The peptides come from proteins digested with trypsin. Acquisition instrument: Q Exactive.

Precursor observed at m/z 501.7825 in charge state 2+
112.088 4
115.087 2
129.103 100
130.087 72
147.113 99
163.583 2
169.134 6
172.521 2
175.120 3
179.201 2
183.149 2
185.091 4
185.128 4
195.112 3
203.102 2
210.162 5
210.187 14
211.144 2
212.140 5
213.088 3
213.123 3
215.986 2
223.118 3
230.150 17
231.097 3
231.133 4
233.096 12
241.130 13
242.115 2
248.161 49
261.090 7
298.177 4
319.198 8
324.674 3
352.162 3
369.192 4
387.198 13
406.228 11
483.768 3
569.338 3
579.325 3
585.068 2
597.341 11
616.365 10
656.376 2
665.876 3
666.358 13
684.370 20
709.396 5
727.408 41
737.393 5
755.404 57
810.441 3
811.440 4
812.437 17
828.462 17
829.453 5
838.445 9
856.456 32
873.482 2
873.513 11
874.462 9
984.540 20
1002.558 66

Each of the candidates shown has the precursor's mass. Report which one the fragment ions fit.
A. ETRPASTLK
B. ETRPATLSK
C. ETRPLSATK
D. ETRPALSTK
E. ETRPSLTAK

C, peptide ETRPLSATK.

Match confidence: confident, 99%
Peak annotations:
immonium R-NH3 112.09
y1-H2O 129.10
y1-NH3 130.09
y1 147.11
int(PL-CO) 183.15
a2 203.10
int(PL) 211.14
b2-H2O 213.09
y2-H2O 230.15
b2 231.10
y2-NH3 231.13
y2 248.16
int(PLS) 298.18
y3 319.20
b3-H2O 369.19
b3 387.20
y4 406.23
a5 569.34
b5-H2O 579.33
b5 597.34
y6 616.37
a6 656.38
b6-H2O 666.36
b6 684.37
a7 727.41
b7-H2O 737.39
b7 755.40
a8 828.46
b8-H2O 838.45
b8 856.46
y8 873.51
precursor 1002.56